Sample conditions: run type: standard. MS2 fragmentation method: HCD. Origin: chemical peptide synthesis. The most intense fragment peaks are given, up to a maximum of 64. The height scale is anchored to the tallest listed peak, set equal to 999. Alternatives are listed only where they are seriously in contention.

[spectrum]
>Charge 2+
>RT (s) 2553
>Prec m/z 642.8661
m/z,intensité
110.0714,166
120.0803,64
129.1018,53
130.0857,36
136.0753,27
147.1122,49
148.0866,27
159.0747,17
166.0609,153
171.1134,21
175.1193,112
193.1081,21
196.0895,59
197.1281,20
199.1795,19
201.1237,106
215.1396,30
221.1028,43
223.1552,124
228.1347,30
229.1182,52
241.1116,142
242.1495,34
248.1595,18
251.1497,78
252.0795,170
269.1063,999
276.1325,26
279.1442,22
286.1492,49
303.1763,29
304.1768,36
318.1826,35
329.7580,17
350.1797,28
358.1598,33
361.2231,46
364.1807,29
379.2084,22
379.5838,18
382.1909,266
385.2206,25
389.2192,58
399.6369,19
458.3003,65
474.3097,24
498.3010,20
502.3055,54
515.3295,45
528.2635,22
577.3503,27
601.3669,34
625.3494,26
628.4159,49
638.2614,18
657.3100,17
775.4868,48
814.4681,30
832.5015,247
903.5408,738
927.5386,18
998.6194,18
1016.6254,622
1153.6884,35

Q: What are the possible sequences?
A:
* MHIAGFILVQR (99%)

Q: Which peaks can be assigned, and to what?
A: imm H 110.0714, imm F 120.0803, y1 175.1193, HI-CO internal 223.1552, VQ internal 228.1347, a2 241.1116, IAG internal 242.1495, HI internal 251.1497, b2 269.1063, AGF internal 276.1325, y2-NH3 286.1492, y2 303.1763, GFI internal 318.1826, b3-H2O 364.1807, HIAG internal 379.2084, b3 382.1909, y3-NH3 385.2206, IAGF internal 389.2192, y4-NH3 498.3010, y4 515.3295, y10++ 577.3503, y5 628.4159, b6 657.3100, y6 775.4868, y7 832.5015, y8 903.5408, y9 1016.6254, y10 1153.6884

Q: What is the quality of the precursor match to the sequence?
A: Theory gives m/z 642.8659; the error is then +0.3 ppm.

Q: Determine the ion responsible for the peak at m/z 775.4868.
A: The identity of the m/z 775.4868 peak is y6: the last 6 residues (FILVQR), charge 1+.

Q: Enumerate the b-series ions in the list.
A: b2, b3 and b6.